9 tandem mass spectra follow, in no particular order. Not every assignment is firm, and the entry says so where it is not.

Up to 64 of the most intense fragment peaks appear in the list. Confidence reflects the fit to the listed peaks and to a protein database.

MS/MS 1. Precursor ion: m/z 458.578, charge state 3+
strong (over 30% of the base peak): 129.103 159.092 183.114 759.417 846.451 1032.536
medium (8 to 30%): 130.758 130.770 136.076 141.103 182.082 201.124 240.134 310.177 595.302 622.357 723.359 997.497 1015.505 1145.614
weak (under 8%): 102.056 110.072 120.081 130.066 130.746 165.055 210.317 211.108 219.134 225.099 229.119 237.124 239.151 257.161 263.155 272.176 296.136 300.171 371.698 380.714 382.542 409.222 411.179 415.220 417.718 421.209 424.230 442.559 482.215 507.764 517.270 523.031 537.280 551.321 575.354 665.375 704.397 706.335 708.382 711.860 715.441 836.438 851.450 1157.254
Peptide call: EVIWSHAIQKY
Conf.: confident
Calculated monoisotopic mass: 1372.7139 Da; Source protein: Actin-related protein 8 (ACTR8, Q9H981); Residues whose order the peaks leave open: E1-V2, I8-Q9
Ions assigned:
y1	182.082
y2	310.177
y4	551.321
y5	622.357
y6	759.417
y7	846.451
y8	1032.536
y9	1145.614
y9^3	382.542
b2	229.119
y3-17	421.209
y6-17^2	371.698
y8-17	1015.505
y8-18^2	507.764
b2-18	211.108
a1	102.056
a2	201.124
internal SH	225.099
internal QK	257.161
internal IW-28	272.176
internal SHA	296.136
internal IW	300.171
internal SHAI	409.222
internal WSH	411.179
internal WSHA	482.215
H immonium	110.072
Y immonium	136.076
W immonium	159.092

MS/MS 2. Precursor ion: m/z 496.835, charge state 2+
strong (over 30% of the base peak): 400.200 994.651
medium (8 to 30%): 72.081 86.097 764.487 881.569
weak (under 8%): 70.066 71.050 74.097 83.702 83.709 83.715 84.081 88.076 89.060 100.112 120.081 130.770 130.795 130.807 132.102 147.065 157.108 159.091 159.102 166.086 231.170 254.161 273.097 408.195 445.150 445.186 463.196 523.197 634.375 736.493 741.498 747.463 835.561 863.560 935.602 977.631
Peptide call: RPKLAPVVI
Conf.: fairly confident
Calculated monoisotopic mass: 991.6542 Da; Source protein: Disks large homolog 5 (DLG5, Q8TDM6); Residues whose order the peaks leave open: R1-P2, K3-V7
Ions assigned:
y1	132.102
y2	231.170
b2	254.161
P immonium	70.066
V immonium	72.081
K-17 immonium	84.081
L/I immonium	86.097

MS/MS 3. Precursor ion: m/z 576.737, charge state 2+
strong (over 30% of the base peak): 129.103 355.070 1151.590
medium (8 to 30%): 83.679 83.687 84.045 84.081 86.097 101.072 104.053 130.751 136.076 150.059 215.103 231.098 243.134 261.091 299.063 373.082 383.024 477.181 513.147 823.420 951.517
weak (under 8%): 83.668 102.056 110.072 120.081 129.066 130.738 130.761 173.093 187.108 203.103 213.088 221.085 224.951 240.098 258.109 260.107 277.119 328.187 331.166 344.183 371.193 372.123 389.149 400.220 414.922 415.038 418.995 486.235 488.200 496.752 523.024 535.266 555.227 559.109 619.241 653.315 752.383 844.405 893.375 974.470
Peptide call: TEQEMQQQM
Conf.: fairly confident
Calculated monoisotopic mass: 1151.4587 Da; Source protein: Tripartite motif-containing protein 14 (TRIM14, Q14142); Residues whose order the peaks leave open: T1-E2, Q3-E4
Ions assigned:
y1	150.059
b2	231.098
b4	488.200
b5	619.241
y2-18	260.107
y2-17	261.091
y3-17	389.149
b2-18	213.088
a2	203.103
a3	331.166
E-18 immonium	84.045
Q immonium	101.072
E immonium	102.056
M immonium	104.053

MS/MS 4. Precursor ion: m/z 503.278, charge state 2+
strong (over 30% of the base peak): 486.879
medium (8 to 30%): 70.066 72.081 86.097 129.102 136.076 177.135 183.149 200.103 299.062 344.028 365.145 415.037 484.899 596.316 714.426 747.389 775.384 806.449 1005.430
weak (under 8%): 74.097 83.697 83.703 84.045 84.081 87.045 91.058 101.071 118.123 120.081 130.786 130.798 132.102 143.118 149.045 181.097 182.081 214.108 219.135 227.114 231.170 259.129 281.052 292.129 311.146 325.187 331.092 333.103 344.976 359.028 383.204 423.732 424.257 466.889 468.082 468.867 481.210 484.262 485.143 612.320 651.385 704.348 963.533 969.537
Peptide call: YQGRAQAVL
Conf.: tentative
Close rivals: AQPLNVGVAH (doubtful)
The fragments do not clearly separate these candidates.
Ions assigned (top candidate):
y1	132.102
y2	231.170
y7	714.426
b2	292.129
b6	704.348
b7	775.384
a7	747.389
V immonium	72.081
Q-17 immonium	84.045
L/I immonium	86.097
Q immonium	101.071
Y immonium	136.076

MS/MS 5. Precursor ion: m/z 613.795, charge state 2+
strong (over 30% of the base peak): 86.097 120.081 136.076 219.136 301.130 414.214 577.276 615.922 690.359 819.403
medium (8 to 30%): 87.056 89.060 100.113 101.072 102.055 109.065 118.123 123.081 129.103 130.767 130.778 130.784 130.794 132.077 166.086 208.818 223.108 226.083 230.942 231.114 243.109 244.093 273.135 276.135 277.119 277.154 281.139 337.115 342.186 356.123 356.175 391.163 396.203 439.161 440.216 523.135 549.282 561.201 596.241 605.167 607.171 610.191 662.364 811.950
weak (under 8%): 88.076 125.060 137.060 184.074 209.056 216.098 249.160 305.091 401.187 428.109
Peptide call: HYIYIENQF
Conf.: confident
Calculated monoisotopic mass: 1225.5768 Da; Source protein: Phospholipase D1 (PLD1, Q13393); Residues whose order the peaks leave open: H1-Y2, N7-Q8
Ions assigned:
y1	166.086
b2	301.130
b3	414.214
b4	577.276
b5	690.359
b6	819.403
y2-18	276.135
y2-17	277.119
y3-17	391.163
b3-18	396.203
a2	273.135
a4	549.282
a5	662.364
internal EN-28	216.098
internal EN-18	226.083
internal NQ	243.109
internal EN	244.093
internal YI-28	249.160
internal YI	277.154
internal YIY	440.216
L/I immonium	86.097
N immonium	87.056
Q immonium	101.072
E immonium	102.055
F immonium	120.081
Y immonium	136.076

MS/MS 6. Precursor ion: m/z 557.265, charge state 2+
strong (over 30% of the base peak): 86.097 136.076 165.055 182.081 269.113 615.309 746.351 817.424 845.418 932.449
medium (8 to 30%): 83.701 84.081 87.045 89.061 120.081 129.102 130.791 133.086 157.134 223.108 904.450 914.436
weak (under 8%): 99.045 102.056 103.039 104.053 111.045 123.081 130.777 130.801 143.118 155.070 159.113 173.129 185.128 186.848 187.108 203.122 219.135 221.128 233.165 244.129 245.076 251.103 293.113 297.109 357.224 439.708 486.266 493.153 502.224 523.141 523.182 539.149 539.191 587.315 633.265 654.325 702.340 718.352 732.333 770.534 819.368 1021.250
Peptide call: ISREEMVSY
Conf.: confident
Calculated monoisotopic mass: 1112.5172 Da; Source protein: RAS guanyl-releasing protein 2 (RASGRP2, Q7LDG7); Residues whose order the peaks leave open: I1-R3
Ions assigned:
y1	182.081
y2	269.113
b3	357.224
b4	486.266
b5	615.309
b6	746.351
b7	845.418
b8	932.449
y2-18	251.103
b8-18	914.436
a2	173.129
a5	587.315
a6	718.352
a7	817.424
a8	904.450
internal VS-28	159.113
internal VS	187.108
internal SREE	502.224
L/I immonium	86.097
E immonium	102.056
M immonium	104.053
Y immonium	136.076

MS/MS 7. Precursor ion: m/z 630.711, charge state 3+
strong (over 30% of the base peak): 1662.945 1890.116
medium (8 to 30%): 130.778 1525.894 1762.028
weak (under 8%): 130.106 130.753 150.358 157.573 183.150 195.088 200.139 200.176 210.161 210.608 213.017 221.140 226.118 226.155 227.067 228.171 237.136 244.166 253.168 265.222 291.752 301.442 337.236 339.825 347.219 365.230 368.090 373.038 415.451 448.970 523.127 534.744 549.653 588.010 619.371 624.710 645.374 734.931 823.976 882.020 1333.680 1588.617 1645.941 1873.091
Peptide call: KVHGSLARAGKVRGQTPK
Conf.: fairly confident
Calculated monoisotopic mass: 1889.1071 Da; Source protein: Ubiquitin-like FUBI-ribosomal protein eS30 fusion protein (FAU, P62861); Residues whose order the peaks leave open: S5-G14, Q15-T16, P17-K18
Ions assigned:
y2	244.166
y4^2	237.136
y14^2	734.931
y15	1525.894
y16	1662.945
y17	1762.028
y17^3	588.010
b2	228.171
b3	365.230
b16^2	823.976
y2-18	226.155
y16-17	1645.941
b2-18	210.161
b3-18	347.219
a2	200.176
a3	337.236
parent-18^3	624.710
parent	1890.116
internal HG	195.088

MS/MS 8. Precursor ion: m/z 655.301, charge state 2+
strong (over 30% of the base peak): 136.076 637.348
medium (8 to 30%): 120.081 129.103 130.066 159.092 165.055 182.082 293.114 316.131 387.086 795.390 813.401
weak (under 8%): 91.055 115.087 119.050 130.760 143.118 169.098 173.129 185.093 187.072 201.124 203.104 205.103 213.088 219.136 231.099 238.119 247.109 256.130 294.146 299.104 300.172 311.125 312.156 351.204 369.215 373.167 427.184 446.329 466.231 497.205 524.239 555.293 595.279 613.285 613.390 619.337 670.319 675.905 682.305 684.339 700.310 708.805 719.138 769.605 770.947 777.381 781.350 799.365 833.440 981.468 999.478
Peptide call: ETVDPASLWEY
Conf.: confident
Calculated monoisotopic mass: 1308.5874 Da; Source protein: Fascin (FSCN1, Q16658); Residues whose order the peaks leave open: E1-T2, V3-A6, S7-L8
Ions assigned:
y1	182.082
y2	311.125
y3	497.205
b2	231.099
b6	613.285
b8	813.401
b9	999.478
y2-18	293.114
b2-18	213.088
b3-18	312.156
b4-18	427.184
b5-18	524.239
b6-18	595.279
b7-18	682.305
b8-18	795.390
b9-18	981.468
a2	203.104
internal PAS-18	238.119
internal PAS	256.130
internal PASL	369.215
internal PASLW	555.293
internal PASLWE	684.339
Y immonium	136.076
W immonium	159.092

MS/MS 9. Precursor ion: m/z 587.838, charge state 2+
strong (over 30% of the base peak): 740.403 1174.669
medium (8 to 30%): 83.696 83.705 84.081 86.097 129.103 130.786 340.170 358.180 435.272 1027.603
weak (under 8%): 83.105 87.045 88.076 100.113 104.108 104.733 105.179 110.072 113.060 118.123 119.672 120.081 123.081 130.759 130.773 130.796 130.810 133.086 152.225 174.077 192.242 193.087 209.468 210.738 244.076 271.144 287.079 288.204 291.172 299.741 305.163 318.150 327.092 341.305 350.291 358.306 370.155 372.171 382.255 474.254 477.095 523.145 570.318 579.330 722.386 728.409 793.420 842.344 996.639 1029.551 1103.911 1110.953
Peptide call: KPRAGTEIRF
Conf.: fairly confident
Calculated monoisotopic mass: 1173.6618 Da; Source protein: Protein AAR2 homolog (AAR2, Q9Y312); Residues whose order the peaks leave open: K1-R3, G5-E7, I8-F10
Ions assigned:
y3	435.272
y6	722.386
y7	793.420
b3	382.255
b7	740.403
y2-17	305.163
y9-17	1029.551
parent-17^2	579.330
parent	1174.669
K-17 immonium	84.081
L/I immonium	86.097
F immonium	120.081

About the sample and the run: Species: Homo sapiens. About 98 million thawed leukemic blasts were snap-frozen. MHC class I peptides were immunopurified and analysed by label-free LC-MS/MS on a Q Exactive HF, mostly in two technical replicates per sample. The peptides were measured without protease digestion. Spectra were acquired on Q Exactive HF.